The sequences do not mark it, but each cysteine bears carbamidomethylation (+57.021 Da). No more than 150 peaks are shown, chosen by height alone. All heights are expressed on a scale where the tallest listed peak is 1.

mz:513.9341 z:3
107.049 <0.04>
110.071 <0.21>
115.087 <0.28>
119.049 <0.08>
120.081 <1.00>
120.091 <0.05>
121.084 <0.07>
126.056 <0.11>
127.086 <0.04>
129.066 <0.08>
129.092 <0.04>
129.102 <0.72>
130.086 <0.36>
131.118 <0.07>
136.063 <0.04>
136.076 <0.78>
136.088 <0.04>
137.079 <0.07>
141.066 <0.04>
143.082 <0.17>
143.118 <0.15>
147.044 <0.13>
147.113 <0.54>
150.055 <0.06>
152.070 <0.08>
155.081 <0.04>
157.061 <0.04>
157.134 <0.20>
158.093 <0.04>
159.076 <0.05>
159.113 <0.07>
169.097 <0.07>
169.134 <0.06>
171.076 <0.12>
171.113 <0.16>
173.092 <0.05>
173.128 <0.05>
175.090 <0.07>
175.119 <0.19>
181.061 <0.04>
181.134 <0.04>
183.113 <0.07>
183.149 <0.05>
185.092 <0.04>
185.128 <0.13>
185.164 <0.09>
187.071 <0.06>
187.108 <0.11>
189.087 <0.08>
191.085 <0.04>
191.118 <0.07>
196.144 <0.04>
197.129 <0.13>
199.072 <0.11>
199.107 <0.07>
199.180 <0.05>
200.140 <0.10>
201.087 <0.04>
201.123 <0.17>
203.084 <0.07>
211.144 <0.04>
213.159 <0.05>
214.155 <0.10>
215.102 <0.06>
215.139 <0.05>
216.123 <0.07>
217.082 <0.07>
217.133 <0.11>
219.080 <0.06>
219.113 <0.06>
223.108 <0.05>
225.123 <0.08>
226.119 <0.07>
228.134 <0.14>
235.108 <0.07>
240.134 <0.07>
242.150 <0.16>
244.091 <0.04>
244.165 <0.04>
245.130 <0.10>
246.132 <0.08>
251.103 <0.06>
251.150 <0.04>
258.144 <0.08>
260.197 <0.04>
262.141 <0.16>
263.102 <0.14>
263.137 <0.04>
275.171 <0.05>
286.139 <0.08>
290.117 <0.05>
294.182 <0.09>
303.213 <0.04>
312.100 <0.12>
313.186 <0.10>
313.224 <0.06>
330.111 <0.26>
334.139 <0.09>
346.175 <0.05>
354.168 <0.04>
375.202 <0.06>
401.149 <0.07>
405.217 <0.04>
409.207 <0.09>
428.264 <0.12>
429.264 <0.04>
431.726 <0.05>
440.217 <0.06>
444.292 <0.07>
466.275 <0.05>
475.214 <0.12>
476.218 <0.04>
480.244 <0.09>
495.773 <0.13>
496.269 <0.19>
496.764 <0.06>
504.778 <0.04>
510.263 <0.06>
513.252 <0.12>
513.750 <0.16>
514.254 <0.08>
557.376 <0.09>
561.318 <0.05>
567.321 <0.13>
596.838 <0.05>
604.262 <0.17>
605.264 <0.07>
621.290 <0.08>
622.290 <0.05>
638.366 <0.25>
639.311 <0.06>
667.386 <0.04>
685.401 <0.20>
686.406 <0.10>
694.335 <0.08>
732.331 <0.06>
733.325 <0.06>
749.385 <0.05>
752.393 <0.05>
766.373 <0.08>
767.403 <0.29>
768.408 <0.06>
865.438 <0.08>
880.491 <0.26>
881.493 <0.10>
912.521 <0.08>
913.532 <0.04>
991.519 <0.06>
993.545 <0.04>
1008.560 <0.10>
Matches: {"ESMALQLEATYRK": "99%"}
Modified residues: none
Calculated mass: 1538.7763 Da
Explained intensity: 32%
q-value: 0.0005
Source protein: ATP synthase F(0) complex subunit B2, mitochondrial (asb-2, Q19126)
Protein's organism: Caenorhabditis elegans
Measured neutral mass: 1538.780 Da
Stretches of unproven order: E1-S2
Peaks accounted for:
Imm-Y 136.076
y1-H2O 129.102
y1 147.113
y1-NH3 130.086
y6 767.403
b3-H2O 330.111
y7 880.491
y5 638.366
y8-NH3^2 496.269
y8-H2O^2 495.773
y4 567.321
b2-H2O 199.072
y7 isotope 881.493
y8 1008.560
internal ALQ 313.186
a2 189.087
b2 217.082
b4-H2O 401.149
Imm-Y isotope 137.079
y8-NH3 991.519
y6 isotope 768.408
y6-H2O^2 375.202
y6-H2O 749.385
y10^2 596.838
internal SMA 290.117
y3 466.275
y9^2 561.318
y2 303.213
y8^2 504.778

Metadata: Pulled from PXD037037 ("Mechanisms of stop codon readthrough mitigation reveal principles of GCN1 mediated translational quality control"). The study's record names Caenorhabditis elegans and Homo sapiens. enzyme=trypsin. Data were collected with HCD fragmentation on Q Exactive HF.